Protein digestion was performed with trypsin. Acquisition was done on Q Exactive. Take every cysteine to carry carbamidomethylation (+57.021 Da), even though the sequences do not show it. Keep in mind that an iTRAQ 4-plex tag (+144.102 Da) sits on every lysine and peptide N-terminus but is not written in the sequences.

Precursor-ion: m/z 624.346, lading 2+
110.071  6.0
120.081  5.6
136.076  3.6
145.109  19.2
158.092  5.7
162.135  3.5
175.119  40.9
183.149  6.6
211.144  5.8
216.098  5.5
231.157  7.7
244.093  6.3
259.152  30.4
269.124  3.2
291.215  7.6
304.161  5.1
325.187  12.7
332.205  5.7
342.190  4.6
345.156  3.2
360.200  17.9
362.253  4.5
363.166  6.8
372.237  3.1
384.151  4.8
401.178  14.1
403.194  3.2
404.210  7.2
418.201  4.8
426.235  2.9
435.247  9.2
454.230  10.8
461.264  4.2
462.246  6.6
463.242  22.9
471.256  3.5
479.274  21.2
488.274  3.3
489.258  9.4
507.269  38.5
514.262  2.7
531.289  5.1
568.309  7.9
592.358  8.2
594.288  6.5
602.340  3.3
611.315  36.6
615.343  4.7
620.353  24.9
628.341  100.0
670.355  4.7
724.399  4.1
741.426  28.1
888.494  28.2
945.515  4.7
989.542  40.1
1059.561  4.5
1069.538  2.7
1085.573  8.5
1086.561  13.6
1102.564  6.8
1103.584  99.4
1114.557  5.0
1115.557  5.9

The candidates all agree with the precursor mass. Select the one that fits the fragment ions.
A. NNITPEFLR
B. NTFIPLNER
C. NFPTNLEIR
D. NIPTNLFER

Option B.

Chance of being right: 99%
Peak assignments:
| m/z | ion |
|---|---|
| 120.081 | imm(F) |
| 145.109 | whole tag |
| 158.092 | y1-NH3 |
| 175.119 | y1 |
| 183.149 | int(IP-CO) |
| 211.144 | int(IP) |
| 216.098 | int(NE-CO) |
| 231.157 | a1 |
| 244.093 | int(NE) |
| 259.152 | b1 |
| 304.161 | y2 |
| 325.187 | int(PLN) |
| 332.205 | a2 |
| 342.190 | b2-H2O |
| 360.200 | b2 |
| 401.178 | y3-NH3 |
| 418.201 | y3 |
| 454.230 | int(PLNE) |
| 479.274 | a3 |
| 489.258 | b3-H2O |
| 507.269 | b3 |
| 514.262 | y4-NH3 |
| 531.289 | y4 |
| 592.358 | a4 |
| 602.340 | b4-H2O |
| 611.315 | y5-NH3 |
| 615.343 | parent-H2O^2 |
| 620.353 | b4 |
| 628.341 | y5 |
| 724.399 | y6-NH3 |
| 741.426 | y6 |
| 888.494 | y7 |
| 989.542 | y8 |